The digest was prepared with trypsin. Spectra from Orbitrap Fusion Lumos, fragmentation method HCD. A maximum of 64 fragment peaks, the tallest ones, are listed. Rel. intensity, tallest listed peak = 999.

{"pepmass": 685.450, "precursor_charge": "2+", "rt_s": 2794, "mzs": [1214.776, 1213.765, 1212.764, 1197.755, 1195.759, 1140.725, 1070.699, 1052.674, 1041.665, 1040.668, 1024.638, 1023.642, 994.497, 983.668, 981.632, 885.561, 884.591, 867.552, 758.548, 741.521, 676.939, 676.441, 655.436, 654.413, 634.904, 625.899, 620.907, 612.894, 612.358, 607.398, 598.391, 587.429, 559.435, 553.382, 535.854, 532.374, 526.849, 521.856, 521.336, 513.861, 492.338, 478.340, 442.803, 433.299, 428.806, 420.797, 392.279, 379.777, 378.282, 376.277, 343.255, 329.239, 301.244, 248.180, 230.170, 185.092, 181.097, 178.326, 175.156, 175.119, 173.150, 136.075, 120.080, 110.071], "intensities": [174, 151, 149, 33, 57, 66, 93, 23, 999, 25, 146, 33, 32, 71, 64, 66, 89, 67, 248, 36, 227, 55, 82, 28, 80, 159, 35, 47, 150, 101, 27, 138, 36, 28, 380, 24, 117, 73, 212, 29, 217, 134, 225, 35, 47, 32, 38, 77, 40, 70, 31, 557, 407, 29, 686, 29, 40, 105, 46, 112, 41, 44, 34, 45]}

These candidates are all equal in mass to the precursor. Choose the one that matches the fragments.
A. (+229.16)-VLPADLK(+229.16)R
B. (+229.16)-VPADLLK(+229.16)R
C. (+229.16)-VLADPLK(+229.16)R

Best fit: B

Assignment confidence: 0.90
Annotated peaks:
| m/z | ion |
|---|---|
| 1041.665 | y7 |
| 230.170 | tag ion |
| 329.239 | b1 |
| 301.244 | a1 |
| 758.548 | y4 |
| 676.939 | prec-NH3^2 |
| 521.336 | y7^2 |
| 612.358 | b4 |
| 1024.638 | y7-NH3 |
| 175.119 | y1 |
| 379.777 | y4^2 |
| 867.552 | int PADLLK(+229.16) |
| 676.441 | prec-H2O^2 |
| 741.521 | y4-NH3 |
| 1023.642 | y7-H2O |
| 598.391 | b7^2 |
| 532.374 | y2 |